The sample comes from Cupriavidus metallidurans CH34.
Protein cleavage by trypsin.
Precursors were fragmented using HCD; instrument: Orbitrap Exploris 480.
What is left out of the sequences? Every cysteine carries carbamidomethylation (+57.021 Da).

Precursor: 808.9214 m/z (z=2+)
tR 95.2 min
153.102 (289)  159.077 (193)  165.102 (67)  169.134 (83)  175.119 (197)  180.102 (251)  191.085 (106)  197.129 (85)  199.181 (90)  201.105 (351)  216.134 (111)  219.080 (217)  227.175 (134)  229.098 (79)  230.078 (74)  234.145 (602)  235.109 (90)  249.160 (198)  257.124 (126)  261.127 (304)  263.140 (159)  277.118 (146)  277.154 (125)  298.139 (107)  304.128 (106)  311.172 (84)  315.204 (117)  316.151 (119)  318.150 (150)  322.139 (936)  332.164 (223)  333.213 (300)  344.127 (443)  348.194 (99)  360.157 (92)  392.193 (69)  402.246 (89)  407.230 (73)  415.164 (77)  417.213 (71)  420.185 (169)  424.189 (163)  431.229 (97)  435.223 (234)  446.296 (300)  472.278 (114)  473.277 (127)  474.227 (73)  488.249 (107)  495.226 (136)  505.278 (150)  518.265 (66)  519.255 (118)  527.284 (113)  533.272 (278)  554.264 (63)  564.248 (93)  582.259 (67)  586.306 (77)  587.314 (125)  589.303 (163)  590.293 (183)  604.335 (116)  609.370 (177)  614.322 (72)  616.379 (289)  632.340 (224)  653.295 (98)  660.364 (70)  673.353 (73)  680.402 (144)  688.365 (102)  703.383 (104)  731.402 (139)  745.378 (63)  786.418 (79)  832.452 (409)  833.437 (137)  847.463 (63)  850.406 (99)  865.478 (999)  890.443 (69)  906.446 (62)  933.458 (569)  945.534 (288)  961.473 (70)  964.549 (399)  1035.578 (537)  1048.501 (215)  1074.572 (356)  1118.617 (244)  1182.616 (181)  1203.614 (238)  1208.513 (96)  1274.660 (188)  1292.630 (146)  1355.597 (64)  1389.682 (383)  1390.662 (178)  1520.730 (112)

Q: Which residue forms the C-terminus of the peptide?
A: It is lysine (K).

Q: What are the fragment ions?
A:
mz,ion
159.08,b2
216.13,y2-H2O
234.15,y2
257.12,int. GGAA
304.13,b3-H2O
315.20,y3-H2O
318.15,int. M[Oxidation]AV
322.14,b3
332.16,int. LM[Oxidation]A
333.21,y3
348.19,int. AYL
407.23,a4
417.21,b4-H2O
424.19,int. YLM[Oxidation]
431.23,int. LM[Oxidation]AV
435.22,b4
446.30,y4
495.23,int. AYLM[Oxidation]
554.26,a5
564.25,b5-H2O
582.26,b5
653.30,b6
680.40,y6
688.37,b7-CH4SO
847.46,y9-H2O
865.48,y9
964.55,y10
1035.58,y11
1118.62,y12-CH4SO
1182.62,y12

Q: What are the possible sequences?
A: SAYLM[Oxidation]AVGGAAYLVSK (confident)

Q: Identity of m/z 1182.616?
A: m/z 1182.616 is labelled y12, which refers to the last 12 residues (MAVGGAAYLVSK), charge 1+.

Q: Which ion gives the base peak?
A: m/z: 865.478 | Ion: y9 | Description: the last 9 residues (GGAAYLVSK), charge 1+